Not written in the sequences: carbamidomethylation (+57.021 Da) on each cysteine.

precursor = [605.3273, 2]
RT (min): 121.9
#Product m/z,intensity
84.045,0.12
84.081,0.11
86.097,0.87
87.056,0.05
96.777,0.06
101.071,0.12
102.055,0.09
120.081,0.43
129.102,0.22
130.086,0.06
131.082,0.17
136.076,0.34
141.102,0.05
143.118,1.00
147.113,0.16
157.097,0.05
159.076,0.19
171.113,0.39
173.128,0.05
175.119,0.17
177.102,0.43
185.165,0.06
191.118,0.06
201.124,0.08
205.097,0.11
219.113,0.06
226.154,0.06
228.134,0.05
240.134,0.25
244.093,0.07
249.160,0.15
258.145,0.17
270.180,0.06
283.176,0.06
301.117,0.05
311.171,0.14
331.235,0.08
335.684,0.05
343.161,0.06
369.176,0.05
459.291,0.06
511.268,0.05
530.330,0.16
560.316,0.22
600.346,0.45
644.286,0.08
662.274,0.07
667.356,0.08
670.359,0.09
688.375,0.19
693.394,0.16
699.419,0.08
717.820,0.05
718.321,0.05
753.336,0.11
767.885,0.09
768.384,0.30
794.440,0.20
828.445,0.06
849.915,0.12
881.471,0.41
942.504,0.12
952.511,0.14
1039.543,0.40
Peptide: GISASTYAQALK
Confidence: 99%
Runners-up: none
Modified residues: none | Chemical formula: C53H88N14O18 | Explained intensity: 58% | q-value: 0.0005 | Termini: one end was not made by the enzyme | Residues the ladder does not order: G1-I2, A10-L11
Marked peaks:
m/z 84.045: immonium Q-NH3
m/z 84.081: immonium K-NH3
m/z 86.097: immonium L/I
m/z 101.071: immonium Q
m/z 129.102: y1-H2O
m/z 130.086: y1-NH3
m/z 131.082: int. SA-CO
m/z 136.076: immonium Y
m/z 143.118: a2
m/z 147.113: y1
m/z 159.076: int. SA
m/z 171.113: b2
m/z 173.128: int. IS-CO
m/z 201.124: int. IS
m/z 240.134: b3-H2O
m/z 258.145: b3
m/z 311.171: b4-H2O
m/z 331.235: y3
m/z 459.291: y4
m/z 511.268: y10-H2O 2+
m/z 530.330: y5
m/z 693.394: y6
m/z 794.440: y7
m/z 881.471: y8
m/z 952.511: y9
m/z 1039.543: y10

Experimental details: Digestion of the proteins employed trypsin. Recorded with HCD fragmentation (instrument: Q Exactive).